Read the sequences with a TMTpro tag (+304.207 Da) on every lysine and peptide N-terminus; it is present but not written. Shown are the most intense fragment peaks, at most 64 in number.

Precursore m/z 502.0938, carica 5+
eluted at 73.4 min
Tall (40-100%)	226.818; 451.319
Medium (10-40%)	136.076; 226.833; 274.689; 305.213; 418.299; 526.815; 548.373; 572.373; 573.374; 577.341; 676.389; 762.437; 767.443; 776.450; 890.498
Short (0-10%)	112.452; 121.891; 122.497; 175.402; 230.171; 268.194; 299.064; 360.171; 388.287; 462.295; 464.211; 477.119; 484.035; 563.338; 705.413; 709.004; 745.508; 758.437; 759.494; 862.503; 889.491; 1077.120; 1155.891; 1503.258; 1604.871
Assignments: 451.319 -> y1, 548.373 -> y2, 274.689 -> y2++, 462.295 -> b3++, 526.815 -> b4++, 577.341 -> b5++, 676.389 -> b7++, 776.450 -> b9++, 767.443 -> b9-H2O++, 136.076 -> Y immonium, 305.213 -> cleaved tag
Ranking: {"KGEETPTLSYMLPK": "99%"}
Modifications: only the fixed ones
Theoretical neutral mass: 2505.4334 Da
Observed mass: 2505.433 Da
Stretches of unproven order: K1-E3, P6-T7, L8-S9, Y10-L12

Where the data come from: Proteins were proteolysed with trypsin. Note that the instrument was Orbitrap Fusion Lumos.